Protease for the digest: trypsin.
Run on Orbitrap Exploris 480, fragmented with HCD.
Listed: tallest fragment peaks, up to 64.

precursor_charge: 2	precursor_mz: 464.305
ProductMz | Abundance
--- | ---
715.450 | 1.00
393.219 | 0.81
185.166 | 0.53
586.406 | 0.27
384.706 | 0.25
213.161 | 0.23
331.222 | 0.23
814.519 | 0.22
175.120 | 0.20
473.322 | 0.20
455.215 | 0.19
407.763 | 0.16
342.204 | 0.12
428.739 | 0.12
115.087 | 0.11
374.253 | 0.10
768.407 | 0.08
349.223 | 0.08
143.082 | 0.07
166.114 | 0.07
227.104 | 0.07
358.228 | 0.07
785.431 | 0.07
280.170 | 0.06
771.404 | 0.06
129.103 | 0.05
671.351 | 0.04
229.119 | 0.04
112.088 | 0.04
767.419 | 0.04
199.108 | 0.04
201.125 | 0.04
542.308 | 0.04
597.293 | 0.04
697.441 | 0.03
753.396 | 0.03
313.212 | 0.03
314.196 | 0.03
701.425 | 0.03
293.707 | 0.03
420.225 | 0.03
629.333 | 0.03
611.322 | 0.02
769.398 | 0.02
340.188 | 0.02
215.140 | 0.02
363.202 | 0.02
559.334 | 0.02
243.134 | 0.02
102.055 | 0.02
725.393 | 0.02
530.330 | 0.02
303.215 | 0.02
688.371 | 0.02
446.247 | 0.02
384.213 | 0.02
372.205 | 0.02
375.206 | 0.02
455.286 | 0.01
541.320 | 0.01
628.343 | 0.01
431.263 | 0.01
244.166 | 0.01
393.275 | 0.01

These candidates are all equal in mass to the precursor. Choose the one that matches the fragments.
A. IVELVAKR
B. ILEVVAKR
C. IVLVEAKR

Select A (IVELVAKR). The number of matched b and y ions is 13 for A, 8 for B and 8 for C.

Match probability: 99%
Fragment annotation: 175.12: y1; 303.22: y2; 374.25: y3; 473.32: y4; 586.41: y5; 293.71: y5^2; 715.45: y6; 358.23: y6^2; 814.52: y7; 407.76: y7^2; 213.16: b2; 342.20: b3; 455.29: b4; 697.44: y6-H2O; 349.22: y6-H2O^2; 185.17: a2; 201.13: internal VE-CO; 215.14: internal EL-CO; 229.12: internal VE; 243.13: internal EL; 102.06: imm. E; 112.09: imm. R-NH3